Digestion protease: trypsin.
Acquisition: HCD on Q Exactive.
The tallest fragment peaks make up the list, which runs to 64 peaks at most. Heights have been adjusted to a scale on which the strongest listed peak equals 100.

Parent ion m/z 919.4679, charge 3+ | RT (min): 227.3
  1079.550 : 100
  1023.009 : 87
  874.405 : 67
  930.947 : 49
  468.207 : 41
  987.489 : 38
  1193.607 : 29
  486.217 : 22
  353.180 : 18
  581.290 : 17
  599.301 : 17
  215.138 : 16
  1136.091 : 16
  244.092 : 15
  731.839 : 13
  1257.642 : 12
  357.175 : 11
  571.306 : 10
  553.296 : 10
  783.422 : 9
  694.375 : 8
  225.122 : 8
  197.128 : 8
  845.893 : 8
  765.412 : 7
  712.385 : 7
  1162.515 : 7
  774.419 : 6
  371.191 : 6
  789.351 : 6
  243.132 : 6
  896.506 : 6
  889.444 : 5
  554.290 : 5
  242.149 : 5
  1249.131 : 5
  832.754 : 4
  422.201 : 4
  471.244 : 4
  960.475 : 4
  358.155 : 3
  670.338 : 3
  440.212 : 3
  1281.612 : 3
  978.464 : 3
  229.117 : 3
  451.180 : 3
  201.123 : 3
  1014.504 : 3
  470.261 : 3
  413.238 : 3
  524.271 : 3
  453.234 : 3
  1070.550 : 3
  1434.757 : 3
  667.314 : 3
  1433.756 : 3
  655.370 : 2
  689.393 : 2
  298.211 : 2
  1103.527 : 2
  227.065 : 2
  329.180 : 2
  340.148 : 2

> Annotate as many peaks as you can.
774.419 (y6), 889.444 (y7), 667.314 (y11++), 731.839 (y12++), 789.351 (y13++), 845.893 (y14++), 874.405 (y15++), 930.947 (y16++), 987.489 (y17++), 1023.009 (y18++), 1079.550 (y19++), 1136.091 (y20++), 1193.607 (y21++), 1257.642 (y22++), 243.132 (b2), 371.191 (b3), 486.217 (b4), 599.301 (b5), 712.385 (b6), 783.422 (b7), 896.506 (b8), 1070.550 (y19-H2O++), 1249.131 (y22-NH3++), 225.122 (b2-H2O), 353.180 (b3-H2O), 468.207 (b4-H2O), 581.290 (b5-H2O), 694.375 (b6-H2O), 765.412 (b7-H2O), 215.138 (a2), 571.306 (a5), 201.123 (int. LS), 229.117 (int. DI), 242.149 (int. LQ), 244.092 (int. QD), 298.211 (int. IIA), 329.180 (int. QTV), 357.175 (int. LQD), 413.238 (int. DIIA), 470.261 (int. LQDI), 471.244 (int. LDEL)

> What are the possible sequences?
{"ELQDIIAILGLDELSEDDRQTVDR": "confident"}

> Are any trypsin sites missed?
Cleavage was missed after R19, for a total of 1.

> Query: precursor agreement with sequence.
Expected m/z 919.4698; deviation -2.1 ppm.